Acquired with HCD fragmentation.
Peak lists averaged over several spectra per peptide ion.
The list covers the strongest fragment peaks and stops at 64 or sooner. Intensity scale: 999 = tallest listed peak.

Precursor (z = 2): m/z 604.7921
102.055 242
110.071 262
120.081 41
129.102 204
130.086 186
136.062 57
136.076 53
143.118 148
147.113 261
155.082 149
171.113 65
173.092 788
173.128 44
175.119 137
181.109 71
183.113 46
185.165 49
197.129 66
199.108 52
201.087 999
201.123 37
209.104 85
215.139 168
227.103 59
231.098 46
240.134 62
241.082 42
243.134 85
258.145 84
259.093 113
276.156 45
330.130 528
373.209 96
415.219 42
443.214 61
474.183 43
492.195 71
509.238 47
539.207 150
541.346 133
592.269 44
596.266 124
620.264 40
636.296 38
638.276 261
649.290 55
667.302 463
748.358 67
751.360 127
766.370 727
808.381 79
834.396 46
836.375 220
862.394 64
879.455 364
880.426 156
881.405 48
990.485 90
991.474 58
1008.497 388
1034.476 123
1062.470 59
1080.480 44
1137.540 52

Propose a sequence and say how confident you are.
{"AEEIVASNPEK, carrying a sodium ion in place of a proton (+21.982 Da) at an undetermined site": "99%"}

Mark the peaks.
102.055: E immonium, 129.102: y(1)-H2O, 130.086: y(1)-NH3, 143.118: VA-CO internal, 147.113: y(1), 171.113: VA internal, 173.092: a(2), 201.087: b(2), 215.139: EI-CO internal, 231.098: EE-CO internal, 240.134: VAS-H2O internal, 241.082: EE-H2O internal, 243.134: EI internal, 258.145: VAS internal, 259.093: EE internal, 330.130: b(3), 415.219: a(4), 443.214: b(4), 509.238: y(4), 596.266: y(5), 649.290: y(6)-H2O, 667.302: y(6), 748.358: y(7)-H2O, 766.370: y(7), 879.455: y(8), 990.485: y(9)-H2O, 991.474: y(9)-NH3, 1008.497: y(9), 1034.476: a(10), 1062.470: b(10), 1137.540: y(10)

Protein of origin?
Cysteine synthase A (cysK, P0ABK5), residues 127 to 137.